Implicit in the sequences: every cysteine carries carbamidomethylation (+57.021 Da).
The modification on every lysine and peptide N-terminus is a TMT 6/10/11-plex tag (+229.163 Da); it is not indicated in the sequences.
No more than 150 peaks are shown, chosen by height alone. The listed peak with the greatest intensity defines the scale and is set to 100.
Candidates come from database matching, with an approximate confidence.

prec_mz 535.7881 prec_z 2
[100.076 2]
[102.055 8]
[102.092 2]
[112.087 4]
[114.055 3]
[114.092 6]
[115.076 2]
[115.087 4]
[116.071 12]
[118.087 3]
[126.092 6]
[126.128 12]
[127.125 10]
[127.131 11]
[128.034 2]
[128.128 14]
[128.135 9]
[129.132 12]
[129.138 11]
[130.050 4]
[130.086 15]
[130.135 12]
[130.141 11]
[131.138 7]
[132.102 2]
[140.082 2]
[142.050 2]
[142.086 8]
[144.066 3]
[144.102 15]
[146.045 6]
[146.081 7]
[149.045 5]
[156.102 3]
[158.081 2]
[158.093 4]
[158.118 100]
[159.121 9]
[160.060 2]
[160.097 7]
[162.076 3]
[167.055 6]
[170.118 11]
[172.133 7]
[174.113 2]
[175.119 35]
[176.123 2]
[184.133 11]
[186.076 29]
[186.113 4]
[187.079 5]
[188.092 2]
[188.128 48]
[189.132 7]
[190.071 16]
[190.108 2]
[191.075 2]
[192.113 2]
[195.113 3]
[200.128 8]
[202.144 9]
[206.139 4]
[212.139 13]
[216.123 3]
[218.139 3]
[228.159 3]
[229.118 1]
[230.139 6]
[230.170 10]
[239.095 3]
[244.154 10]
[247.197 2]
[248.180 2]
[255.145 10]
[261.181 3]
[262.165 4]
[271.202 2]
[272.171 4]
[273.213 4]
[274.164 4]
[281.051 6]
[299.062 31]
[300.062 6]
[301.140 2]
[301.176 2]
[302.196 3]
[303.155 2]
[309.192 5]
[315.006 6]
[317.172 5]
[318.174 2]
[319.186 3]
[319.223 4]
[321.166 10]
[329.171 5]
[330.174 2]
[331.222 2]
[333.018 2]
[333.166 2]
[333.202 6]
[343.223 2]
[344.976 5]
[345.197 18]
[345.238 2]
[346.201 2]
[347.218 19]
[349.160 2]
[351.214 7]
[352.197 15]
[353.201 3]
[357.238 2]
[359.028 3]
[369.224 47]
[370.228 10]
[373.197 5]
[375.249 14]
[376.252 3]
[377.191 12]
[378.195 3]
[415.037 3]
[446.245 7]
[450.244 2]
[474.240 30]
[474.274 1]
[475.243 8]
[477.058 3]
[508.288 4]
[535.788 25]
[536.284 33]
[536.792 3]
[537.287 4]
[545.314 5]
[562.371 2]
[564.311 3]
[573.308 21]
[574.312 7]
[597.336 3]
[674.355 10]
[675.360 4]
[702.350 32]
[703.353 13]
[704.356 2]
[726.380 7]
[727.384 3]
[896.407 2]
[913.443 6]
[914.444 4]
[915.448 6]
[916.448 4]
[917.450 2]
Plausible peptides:
1. DEVEPPR, 99%
PTMs: only the fixed ones; Formula: C43[13C]4H76N11[15N]O16; Mass error: +0.9 ppm; Share of listed intensity explained: 42%; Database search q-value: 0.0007; Protein's organism: Mus musculus; Measured neutral mass: 1069.562 Da; Residues the ladder does not order: none
Marked peaks: 102.055 is imm. E, 112.087 is imm. R-NH3, 126.128 is reporter, 127.125 is reporter, 127.131 is reporter, 128.128 is reporter, 128.135 is reporter, 129.132 is reporter, 129.138 is reporter, 130.135 is reporter, 130.141 is reporter, 131.138 is reporter, 158.093 is y_1-NH3, 175.119 is y_1, 176.123 is y_1 13C, 230.170 is whole tag, 255.145 is y_2-NH3, 272.171 is y_2, 345.197 is b_1, 346.201 is b_1 13C, 351.214 is y_3-H2O, 352.197 is y_3-NH3, 353.201 is y_3-NH3 13C, 369.224 is y_3, 370.228 is y_3 13C, 446.245 is a_2, 474.240 is b_2, 475.243 is b_2 13C, 535.788 is parent++, 536.284 is parent++ 13C, 545.314 is a_3, 573.308 is b_3, 574.312 is b_3 13C, 597.336 is y_5, 674.355 is a_4, 675.360 is a_4 13C, 702.350 is b_4, 703.353 is b_4 13C, 704.356 is b_4 13C2, 726.380 is y_6, 727.384 is y_6 13C

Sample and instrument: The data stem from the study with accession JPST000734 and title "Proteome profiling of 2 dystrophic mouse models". Sample source (organism): Mus musculus. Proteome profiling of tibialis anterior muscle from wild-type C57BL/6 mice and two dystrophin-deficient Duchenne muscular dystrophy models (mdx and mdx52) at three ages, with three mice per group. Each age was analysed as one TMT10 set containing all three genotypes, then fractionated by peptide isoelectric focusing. Sample details: strain: C57BL/6 background; material: tibialis anterior muscle; health: mixed: healthy and Duchenne muscular dystrophy models; time: 16 weeks of age; multiplexed genotypes: wild type, mdx, mdx52 (3 mice each); fraction: IEF fraction 17. Proteins were cut into peptides with trypsin. Instrument and fragmentation method: Q Exactive, HCD.